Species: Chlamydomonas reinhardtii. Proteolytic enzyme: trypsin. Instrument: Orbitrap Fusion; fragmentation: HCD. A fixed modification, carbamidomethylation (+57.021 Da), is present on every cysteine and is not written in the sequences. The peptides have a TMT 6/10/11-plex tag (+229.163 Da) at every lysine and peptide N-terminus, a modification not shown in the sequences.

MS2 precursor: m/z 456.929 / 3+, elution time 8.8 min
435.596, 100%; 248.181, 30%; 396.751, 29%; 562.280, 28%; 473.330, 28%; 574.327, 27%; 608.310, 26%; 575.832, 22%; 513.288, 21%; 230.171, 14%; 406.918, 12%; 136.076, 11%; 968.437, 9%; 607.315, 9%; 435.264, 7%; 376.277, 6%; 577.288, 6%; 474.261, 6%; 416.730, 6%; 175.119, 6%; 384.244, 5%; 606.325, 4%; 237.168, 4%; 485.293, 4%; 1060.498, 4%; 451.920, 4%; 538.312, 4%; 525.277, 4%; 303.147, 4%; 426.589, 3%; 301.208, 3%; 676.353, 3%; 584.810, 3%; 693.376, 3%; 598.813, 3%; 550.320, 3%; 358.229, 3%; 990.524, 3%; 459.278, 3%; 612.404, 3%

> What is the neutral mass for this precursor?
1367.765 Da = 3 × (m/z − 1.00728).

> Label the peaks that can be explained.
| m/z | ion |
|---|---|
| 136.076 | imm Y |
| 230.171 | intact tag |
| 237.168 | y2^2+ |
| 301.208 | b1 |
| 376.277 | y1 |
| 384.244 | b2-CH4SO |
| 396.751 | y4^2+ |
| 435.596 | precursor-CH4SO^3+ |
| 473.330 | y2 |
| 513.288 | b3-CH4SO |
| 577.288 | b3 |
| 612.404 | y3-NH3 |
| 676.353 | b4-CH4SO |

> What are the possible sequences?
{"AM[+15.9949]EYRPK": "confident, 98%"}

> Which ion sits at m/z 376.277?
That's y1 at m/z 376.277, in other words the last residue (K), charge 1+.